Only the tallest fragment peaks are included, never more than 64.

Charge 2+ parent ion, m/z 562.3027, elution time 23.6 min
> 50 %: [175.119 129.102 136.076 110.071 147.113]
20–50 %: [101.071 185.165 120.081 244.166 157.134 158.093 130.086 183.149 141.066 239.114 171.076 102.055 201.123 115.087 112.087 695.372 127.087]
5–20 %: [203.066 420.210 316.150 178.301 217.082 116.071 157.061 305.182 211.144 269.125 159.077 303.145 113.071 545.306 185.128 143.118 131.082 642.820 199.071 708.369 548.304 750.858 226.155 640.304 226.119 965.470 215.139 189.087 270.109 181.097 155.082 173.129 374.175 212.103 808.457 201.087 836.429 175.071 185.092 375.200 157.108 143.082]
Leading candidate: SDLLFKDSAK
Confidence in the match: 99%
Theoretical neutral mass: 1122.5921 Da | Share of listed intensity explained: 25% | Residues whose order the peaks leave open: S1-D2, S8-A9
Annotated peaks: Imm-F at 120.08; y1-H2O at 129.10; y1-NH3 at 130.09; y1 at 147.11; a2 at 175.07; y2-NH3 at 201.12; b2 at 203.07; y3 at 305.18; b3 at 316.15; y4 at 420.21; y5 at 548.30; y6 at 695.37; y7 at 808.46

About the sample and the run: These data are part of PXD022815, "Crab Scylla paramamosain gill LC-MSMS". This one is from Scylla paramamosain. The proteins had been digested by trypsin. For these measurements the instrument was Orbitrap Fusion Lumos and fragmentation was done by HCD.